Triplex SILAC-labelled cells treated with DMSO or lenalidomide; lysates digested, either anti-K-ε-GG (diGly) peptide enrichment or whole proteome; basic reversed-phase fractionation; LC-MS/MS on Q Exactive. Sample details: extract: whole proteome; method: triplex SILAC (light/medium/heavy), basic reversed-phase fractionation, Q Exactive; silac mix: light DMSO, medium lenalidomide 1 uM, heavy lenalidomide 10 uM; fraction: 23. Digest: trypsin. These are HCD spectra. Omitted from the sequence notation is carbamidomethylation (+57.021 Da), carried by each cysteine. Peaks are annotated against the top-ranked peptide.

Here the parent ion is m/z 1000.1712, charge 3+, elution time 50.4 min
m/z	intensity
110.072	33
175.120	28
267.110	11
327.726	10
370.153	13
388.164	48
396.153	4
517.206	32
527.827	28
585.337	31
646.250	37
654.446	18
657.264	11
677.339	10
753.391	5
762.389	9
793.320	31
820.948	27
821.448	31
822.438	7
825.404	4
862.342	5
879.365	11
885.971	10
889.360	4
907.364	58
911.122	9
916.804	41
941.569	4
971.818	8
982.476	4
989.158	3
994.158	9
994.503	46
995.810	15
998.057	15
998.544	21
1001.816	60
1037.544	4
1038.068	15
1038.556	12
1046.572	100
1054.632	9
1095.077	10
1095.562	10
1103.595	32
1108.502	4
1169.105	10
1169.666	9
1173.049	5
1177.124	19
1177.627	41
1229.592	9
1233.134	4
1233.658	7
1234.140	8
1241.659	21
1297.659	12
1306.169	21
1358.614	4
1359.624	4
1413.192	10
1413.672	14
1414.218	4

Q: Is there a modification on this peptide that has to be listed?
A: Modifications to report: none.

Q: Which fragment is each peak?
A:
| m/z | ion |
|---|---|
| 175.12 | y1 |
| 654.45 | y5 |
| 327.73 | y5++ |
| 941.57 | y8 |
| 1054.63 | y9 |
| 527.83 | y9++ |
| 1169.67 | y10 |
| 585.34 | y10++ |
| 820.95 | y14++ |
| 998.06 | y17++ |
| 1046.57 | y18++ |
| 1103.60 | y19++ |
| 1177.12 | y20++ |
| 1241.66 | y21++ |
| 1306.17 | y22++ |
| 916.80 | y23+++ |
| 388.16 | b3 |
| 517.21 | b4 |
| 646.25 | b5 |
| 793.32 | b6 |
| 907.36 | b7 |
| 1358.61 | b11 |
| 1108.50 | b19++ |
| 1038.07 | y18-NH3++ |
| 1095.08 | y19-NH3++ |
| 1233.13 | y21-NH3++ |
| 1297.66 | y22-NH3++ |
| 370.15 | b3-H2O |
| 889.36 | b7-H2O |
| 879.37 | a7 |
| 994.16 | precursor-H2O+++ |
| 994.50 | precursor-NH3+++ |
| 267.11 | internal-HE |
| 396.15 | internal-HEE |
| 110.07 | Imm-H |
| 821.45 | y14++ M+1 |
| 1177.63 | y20++ M+1 |
| 1359.62 | b11 M+1 |

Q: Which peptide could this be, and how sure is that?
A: SYHEEFNPPKEPMKDDITGEPLIRR - 99%